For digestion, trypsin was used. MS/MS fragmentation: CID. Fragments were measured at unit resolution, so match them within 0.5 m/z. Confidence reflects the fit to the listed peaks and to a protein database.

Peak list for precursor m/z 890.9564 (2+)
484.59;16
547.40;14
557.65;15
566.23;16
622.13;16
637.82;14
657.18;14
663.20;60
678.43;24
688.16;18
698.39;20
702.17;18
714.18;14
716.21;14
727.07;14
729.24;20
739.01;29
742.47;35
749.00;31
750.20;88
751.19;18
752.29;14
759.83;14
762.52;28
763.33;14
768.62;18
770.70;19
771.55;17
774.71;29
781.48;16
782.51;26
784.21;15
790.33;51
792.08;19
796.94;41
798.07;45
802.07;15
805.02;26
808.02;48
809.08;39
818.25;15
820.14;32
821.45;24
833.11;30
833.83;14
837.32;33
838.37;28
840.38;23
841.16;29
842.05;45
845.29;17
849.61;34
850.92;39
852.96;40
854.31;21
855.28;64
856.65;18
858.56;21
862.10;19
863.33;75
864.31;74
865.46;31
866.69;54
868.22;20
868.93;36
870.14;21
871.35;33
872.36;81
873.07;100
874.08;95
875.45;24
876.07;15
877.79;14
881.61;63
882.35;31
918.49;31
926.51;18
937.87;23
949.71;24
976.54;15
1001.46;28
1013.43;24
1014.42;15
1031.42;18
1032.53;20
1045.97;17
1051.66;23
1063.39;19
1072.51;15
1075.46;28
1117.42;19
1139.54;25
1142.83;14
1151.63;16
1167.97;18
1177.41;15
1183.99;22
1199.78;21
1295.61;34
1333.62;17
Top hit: VLFTSDAALLSSQDTGR (90%)
Mods: none; Elemental formula: C76H125N21O28; Precursor mass error: -1.1 ppm; Explained intensity: 15%; Cleavages seen: 4 of 16; Observed mass: 1779.898 Da; Order taken from the database: V1-A8, S11-Q13, D14-R17
Matched peaks: 750.20: y7; 863.33: y8; 881.61: precursor-H2O 2+; 663.20: y6 or b6; 918.49: b9; 1013.43: b10-H2O; 1031.42: b10; 751.19: y7 13C; 1333.62: b13; 976.54: y9; 1014.42: b10-H2O 13C; 716.21: b7-H2O